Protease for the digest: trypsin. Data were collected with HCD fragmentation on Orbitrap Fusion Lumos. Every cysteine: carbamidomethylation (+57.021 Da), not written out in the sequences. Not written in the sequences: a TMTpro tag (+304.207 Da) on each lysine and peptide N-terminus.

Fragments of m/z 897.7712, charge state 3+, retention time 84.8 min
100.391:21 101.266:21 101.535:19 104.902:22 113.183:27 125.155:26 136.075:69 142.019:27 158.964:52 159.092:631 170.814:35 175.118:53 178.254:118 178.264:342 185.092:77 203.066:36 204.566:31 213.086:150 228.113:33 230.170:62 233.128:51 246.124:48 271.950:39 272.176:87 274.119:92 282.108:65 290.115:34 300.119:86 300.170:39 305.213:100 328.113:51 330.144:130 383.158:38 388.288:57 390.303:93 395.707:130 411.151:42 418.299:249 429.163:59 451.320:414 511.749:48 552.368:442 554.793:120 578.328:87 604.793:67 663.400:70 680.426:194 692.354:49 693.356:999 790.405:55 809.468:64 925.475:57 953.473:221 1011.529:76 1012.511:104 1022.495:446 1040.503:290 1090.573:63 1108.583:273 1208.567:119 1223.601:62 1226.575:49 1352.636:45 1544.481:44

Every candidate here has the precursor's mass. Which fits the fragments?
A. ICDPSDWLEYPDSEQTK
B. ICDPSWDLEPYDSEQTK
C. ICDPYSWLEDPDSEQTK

C - ICDPYSWLEDPDSEQTK.

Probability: 90%
Explained peaks: b3 (693.356) | imm W (159.092) | b6-H2O (1022.495) | y2 (552.368) | y1 (451.320) | b6 (1040.503) | y7 (1108.583) | b1 (418.299) | b5 (953.473) | y3 (680.426) | int. DP (213.086) | y7 2+ (554.793) | b7-H2O (1208.567) | a6 (1012.511) | intact tag (305.213) | a1 (390.303) | int. SW (274.119) | b2 (578.328) | int. WL-CO (272.176) | int. PDS (300.119) | int. DP-CO (185.092) | y6 (1011.529) | y3-NH3 (663.400) | imm Y (136.075) | int. PDS-H2O (282.108) | y4 (809.468) | y7-H2O (1090.573) | y8 (1223.601) | int. PDSE (429.163) | a5 (925.475) | b4 (790.405) | int. DPD (328.113) | b7 (1226.575) | int. SW-CO (246.124) | int. WL (300.170) | int. DS (203.066)